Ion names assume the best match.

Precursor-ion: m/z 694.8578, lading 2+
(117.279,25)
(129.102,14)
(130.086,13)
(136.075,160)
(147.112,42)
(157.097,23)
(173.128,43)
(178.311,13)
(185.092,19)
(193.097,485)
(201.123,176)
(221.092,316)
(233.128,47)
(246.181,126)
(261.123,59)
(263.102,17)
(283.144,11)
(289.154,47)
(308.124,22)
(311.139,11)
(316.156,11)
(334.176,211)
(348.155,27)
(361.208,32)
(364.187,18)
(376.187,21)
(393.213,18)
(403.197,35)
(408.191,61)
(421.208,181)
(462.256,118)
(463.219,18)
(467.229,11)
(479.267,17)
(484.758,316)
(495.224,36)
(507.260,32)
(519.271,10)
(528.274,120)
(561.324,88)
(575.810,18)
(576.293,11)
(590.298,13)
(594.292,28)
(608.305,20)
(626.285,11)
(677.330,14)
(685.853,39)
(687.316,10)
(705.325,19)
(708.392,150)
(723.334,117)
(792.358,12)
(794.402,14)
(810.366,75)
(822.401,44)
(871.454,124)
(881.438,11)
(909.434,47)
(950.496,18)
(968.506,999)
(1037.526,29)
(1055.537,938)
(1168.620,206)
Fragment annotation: 129.102 = y1-H2O | 130.086 = y1-NH3 | 136.075 = imm Y | 147.112 = y1 | 157.097 = internal SP-CO | 173.128 = internal IS-CO | 185.092 = internal SP | 193.097 = a2 | 201.123 = internal IS | 221.092 = b2 | 233.128 = internal PY-CO | 246.181 = y2 | 261.123 = internal PY | 283.144 = internal YF-CO | 311.139 = internal YF | 334.176 = b3 | 348.155 = internal SPY | 361.208 = y3 | 364.187 = internal YIS | 393.213 = a4 | 403.197 = b4-H2O | 408.191 = internal PYF | 421.208 = b4 | 462.256 = y4 | 463.219 = internal FVTD | 484.758 = y8(2+) | 495.224 = internal SPYF | 507.260 = internal PYFV | 519.271 = y9-H2O(2+) | 528.274 = y9(2+) | 561.324 = y5 | 575.810 = y10-H2O(2+) | 608.305 = internal PYFVT | 685.853 = parent-H2O(2+) | 708.392 = y6 | 723.334 = internal PYFVTD | 871.454 = y7 | 950.496 = y8-H2O | 968.506 = y8 | 1037.526 = y9-H2O | 1055.537 = y9 | 1168.620 = y10
Likeliest peptide: GYISPYFVTDVK
Probability correct: 99%
Next best: n/a
Modifications: none
Calculated mass: 1387.7024 Da
Measured neutral mass: 1387.701 Da

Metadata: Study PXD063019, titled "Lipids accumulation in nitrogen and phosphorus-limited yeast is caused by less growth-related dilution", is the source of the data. Organisms in this study: Yarrowia lipolytica and Rhodotorula toruloides. Sample details: strain: IFO0880; material: cells; method: label-free data-dependent acquisition, Orbitrap Fusion Lumos. enzyme=trypsin. Fragmented using HCD.